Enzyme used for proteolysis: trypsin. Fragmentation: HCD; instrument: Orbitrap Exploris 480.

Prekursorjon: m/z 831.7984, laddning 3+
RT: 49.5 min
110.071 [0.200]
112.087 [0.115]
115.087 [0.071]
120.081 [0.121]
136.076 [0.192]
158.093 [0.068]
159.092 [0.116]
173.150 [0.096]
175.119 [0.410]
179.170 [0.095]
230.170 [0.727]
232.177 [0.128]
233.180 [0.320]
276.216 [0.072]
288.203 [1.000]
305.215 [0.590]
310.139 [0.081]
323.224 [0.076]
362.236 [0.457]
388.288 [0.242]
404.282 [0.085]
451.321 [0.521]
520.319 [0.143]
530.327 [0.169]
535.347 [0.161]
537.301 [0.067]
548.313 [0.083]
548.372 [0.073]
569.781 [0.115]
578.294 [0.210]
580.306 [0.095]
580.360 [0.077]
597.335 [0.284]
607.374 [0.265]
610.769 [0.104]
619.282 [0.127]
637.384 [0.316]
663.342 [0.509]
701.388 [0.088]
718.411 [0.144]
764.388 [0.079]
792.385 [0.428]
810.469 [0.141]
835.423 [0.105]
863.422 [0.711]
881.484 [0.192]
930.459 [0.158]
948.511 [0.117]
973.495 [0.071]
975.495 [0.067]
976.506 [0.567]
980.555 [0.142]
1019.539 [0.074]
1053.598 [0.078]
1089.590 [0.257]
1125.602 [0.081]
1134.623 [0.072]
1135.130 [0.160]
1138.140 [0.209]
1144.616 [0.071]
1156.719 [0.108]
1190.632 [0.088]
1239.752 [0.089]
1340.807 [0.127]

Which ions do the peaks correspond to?
451.321,y(1)
580.360,y(2)
637.384,y(3)
535.347,y(4)^2+
1156.719,y(5)
362.236,b(1)
548.313,b(2)
663.342,b(3)
792.385,b(4)
863.422,b(5)
976.506,b(6)
1089.590,b(7)
1190.632,b(8)
1239.752,y(6)-CH4SO
1340.807,y(7)-CH4SO
948.511,b(12)-H2O^2+
520.319,a(2)
764.388,a(4)
835.423,a(5)
810.469,precursor-CH4SO^3+
159.092,immonium W
305.215,tag ion

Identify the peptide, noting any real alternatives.
(tmtpro)-GWDEALLTM(ox)SK(tmtpro)GEK(tmtpro) (firm, 99%)